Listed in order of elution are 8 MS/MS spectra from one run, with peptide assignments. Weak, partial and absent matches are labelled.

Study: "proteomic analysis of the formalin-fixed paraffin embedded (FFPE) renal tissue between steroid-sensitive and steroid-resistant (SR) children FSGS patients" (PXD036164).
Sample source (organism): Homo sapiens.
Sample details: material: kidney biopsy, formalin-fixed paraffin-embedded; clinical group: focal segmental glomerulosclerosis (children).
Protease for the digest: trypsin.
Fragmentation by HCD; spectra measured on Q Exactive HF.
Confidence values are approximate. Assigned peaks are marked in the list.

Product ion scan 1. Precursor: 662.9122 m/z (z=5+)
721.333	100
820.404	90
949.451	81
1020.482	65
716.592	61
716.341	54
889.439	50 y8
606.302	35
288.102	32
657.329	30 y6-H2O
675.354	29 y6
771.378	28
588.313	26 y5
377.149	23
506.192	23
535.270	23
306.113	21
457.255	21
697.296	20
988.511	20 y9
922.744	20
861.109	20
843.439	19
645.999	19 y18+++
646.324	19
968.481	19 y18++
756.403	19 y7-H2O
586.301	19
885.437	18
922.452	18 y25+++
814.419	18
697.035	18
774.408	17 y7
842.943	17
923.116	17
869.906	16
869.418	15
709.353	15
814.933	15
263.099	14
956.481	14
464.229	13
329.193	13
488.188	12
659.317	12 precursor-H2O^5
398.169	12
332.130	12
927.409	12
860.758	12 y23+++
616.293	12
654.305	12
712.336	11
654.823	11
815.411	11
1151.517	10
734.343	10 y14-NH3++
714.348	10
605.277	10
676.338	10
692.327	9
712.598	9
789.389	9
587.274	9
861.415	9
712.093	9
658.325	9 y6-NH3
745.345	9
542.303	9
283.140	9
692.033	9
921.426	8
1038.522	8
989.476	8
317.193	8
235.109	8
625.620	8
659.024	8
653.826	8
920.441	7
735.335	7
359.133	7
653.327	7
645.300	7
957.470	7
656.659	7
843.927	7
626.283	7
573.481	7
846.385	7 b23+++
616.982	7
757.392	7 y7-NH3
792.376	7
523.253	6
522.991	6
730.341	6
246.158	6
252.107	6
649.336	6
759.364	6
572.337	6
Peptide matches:
1. GEFDPGQDTYQHPPK[+14.0157]DSSGQHVDVSPTSQR - 25%
2. GEFDPGQDTYQHPPKD[+14.0157]SSGQHVDVSPTSQR - 5%
3. anything else - 70%
Measured neutral mass: 3309.525 Da

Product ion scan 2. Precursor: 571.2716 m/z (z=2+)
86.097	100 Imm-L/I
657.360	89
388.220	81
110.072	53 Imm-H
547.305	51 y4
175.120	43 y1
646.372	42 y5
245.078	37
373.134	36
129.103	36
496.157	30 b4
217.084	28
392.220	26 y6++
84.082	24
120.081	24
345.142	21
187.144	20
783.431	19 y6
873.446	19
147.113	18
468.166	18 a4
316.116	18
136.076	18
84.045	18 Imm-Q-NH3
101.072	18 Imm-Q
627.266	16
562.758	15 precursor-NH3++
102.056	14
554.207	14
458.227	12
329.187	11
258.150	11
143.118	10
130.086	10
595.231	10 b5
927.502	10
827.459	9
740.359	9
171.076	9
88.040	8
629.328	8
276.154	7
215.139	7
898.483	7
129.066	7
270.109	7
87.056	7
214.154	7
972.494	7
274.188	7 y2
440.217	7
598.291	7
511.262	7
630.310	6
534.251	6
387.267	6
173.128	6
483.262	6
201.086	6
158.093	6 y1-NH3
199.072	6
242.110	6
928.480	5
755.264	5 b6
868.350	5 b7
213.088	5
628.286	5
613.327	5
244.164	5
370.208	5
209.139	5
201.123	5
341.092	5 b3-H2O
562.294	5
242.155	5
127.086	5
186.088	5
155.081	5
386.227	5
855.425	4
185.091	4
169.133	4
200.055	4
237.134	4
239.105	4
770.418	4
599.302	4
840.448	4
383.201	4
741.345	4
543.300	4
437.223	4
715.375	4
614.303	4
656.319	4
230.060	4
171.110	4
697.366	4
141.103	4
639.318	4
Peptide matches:
1. C[+39.9949]SQHVC[+57.0215]LVR - 70%
2. anything else - 30%
Measured neutral mass: 1140.529 Da

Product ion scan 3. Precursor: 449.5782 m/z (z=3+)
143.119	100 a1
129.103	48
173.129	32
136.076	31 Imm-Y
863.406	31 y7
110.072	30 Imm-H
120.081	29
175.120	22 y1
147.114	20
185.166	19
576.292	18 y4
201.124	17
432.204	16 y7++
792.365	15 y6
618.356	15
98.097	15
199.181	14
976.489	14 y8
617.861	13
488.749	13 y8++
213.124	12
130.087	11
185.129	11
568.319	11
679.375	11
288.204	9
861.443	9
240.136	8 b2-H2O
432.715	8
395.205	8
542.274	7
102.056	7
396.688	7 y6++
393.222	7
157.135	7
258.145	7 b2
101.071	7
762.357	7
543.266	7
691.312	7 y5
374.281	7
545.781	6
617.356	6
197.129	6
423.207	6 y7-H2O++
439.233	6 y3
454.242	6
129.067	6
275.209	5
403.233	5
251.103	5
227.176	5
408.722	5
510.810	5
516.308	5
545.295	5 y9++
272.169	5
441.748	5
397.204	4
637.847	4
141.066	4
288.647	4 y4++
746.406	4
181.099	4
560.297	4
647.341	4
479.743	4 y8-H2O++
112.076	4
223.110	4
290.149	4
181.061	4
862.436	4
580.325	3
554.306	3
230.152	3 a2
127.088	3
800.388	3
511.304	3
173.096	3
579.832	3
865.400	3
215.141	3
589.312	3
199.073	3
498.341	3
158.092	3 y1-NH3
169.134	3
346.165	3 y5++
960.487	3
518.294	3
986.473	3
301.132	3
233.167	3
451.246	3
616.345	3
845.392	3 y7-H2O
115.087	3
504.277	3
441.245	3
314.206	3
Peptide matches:
1. [+57.0215]-LSIIATDHTYR - 70%
2. anything else - 30%
Measured neutral mass: 1345.713 Da

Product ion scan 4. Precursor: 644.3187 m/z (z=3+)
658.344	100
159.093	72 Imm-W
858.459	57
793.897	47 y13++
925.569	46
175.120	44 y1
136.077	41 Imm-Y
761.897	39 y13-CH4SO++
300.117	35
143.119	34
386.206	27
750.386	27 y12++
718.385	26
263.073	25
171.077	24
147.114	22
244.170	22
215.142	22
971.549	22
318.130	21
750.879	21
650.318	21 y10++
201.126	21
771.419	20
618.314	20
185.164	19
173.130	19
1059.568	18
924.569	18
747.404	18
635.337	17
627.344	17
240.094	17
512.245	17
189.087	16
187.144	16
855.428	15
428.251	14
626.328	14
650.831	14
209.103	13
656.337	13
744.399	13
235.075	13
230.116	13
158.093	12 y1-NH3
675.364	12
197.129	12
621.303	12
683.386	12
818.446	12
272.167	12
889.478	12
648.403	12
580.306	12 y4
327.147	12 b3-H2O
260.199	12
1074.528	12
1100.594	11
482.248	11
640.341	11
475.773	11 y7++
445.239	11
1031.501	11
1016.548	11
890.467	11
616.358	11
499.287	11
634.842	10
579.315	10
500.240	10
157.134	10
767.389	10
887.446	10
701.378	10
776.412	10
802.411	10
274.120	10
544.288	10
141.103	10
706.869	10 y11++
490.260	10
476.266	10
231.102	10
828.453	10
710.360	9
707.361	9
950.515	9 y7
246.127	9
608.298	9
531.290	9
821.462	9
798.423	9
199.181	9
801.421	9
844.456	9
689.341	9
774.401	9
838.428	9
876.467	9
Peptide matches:
1. ASWSSLSM[+15.9949]DEK[+14.0157]VELYR - 25%
2. ASWSSLSM[+15.9949]DE[+14.0157]KVELYR - 10%
3. anything else - 65%
Measured neutral mass: 1929.934 Da

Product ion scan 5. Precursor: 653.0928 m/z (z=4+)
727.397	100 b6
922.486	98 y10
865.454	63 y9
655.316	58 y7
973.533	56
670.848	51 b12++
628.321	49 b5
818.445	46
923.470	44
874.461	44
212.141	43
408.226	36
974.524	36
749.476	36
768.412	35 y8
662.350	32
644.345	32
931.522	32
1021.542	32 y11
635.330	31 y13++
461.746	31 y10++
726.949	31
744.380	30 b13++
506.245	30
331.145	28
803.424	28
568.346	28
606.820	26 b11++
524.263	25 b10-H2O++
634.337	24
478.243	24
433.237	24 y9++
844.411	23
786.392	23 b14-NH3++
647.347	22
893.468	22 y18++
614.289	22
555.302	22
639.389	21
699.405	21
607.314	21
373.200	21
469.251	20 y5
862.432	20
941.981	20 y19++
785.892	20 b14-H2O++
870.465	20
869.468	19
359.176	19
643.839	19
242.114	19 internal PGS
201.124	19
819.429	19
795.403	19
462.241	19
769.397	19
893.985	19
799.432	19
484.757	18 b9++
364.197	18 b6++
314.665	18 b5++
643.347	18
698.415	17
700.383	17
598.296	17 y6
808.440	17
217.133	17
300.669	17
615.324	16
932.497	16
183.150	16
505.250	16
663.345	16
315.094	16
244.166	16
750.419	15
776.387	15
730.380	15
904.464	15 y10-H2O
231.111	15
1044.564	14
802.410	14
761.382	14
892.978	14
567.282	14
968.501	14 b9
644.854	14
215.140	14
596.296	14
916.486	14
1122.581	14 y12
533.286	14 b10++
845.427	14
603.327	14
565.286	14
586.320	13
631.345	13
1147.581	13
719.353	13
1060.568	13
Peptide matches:
1. YK[+14.0157]GQHVPGSPFQFTVGPLGEGGAHK - 85%
2. anything else - 15%
Calculated monoisotopic mass: 2608.3187 Da; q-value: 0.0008; Measured neutral mass: 2608.342 Da

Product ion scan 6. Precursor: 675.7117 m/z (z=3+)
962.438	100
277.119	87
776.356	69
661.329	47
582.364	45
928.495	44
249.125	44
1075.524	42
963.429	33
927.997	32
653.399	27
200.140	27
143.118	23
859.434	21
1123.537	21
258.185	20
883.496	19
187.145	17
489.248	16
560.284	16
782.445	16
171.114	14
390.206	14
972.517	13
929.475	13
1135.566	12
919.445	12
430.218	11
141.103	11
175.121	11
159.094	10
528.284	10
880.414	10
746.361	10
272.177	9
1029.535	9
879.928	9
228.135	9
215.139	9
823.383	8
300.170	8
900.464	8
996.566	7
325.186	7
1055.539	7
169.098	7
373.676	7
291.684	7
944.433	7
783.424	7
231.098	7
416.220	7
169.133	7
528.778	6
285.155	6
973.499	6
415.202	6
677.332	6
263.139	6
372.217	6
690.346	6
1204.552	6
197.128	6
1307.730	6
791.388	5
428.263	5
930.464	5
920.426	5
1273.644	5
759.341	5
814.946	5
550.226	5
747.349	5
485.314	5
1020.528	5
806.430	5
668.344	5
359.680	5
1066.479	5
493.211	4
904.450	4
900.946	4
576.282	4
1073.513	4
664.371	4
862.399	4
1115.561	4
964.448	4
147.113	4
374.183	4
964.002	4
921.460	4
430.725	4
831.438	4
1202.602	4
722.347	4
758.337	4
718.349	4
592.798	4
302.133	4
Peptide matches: unknown
Measured neutral mass: 2024.113 Da

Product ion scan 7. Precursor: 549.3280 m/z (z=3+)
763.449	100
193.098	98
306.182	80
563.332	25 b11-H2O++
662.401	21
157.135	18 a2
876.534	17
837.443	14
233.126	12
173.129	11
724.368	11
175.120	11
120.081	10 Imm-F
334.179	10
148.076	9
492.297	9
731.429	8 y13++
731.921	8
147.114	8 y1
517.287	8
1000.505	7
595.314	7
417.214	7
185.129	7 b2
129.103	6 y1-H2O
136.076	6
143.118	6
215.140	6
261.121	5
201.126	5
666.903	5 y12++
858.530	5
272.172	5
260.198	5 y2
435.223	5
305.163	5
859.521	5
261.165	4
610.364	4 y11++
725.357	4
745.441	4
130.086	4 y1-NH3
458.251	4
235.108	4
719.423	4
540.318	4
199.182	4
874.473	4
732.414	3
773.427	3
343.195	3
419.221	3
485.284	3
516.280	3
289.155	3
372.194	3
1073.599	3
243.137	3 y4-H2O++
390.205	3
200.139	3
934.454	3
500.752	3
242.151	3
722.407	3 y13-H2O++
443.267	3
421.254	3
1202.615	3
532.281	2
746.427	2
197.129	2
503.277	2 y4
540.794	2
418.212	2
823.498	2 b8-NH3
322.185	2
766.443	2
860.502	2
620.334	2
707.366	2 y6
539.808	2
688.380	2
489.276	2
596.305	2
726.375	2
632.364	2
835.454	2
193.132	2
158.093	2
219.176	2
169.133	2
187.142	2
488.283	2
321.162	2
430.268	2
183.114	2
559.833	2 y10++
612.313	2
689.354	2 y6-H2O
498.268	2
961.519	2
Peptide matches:
1. ALELTGLK[+14.0157]VFGNEIK - 35%
2. anything else - 65%
Measured neutral mass: 1644.962 Da

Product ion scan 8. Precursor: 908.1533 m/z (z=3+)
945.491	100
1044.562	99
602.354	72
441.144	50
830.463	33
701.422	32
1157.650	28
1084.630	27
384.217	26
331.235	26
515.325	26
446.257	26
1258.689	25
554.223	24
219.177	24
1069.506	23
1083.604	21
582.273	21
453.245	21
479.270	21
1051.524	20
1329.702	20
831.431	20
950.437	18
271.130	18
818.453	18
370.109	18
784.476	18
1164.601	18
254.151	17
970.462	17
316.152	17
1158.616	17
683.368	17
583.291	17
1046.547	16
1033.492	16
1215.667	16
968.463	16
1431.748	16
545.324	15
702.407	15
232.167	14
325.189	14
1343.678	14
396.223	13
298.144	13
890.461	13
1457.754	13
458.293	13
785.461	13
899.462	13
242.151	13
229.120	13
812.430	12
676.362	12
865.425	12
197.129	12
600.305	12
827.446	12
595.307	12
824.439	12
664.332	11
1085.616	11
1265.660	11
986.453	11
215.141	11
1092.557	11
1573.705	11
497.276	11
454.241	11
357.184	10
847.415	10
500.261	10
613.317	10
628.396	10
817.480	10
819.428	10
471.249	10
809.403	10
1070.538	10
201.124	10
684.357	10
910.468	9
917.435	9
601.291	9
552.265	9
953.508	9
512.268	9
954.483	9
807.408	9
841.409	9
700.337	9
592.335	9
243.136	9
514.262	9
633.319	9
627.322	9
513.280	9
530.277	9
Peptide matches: none found
Measured neutral mass: 2721.438 Da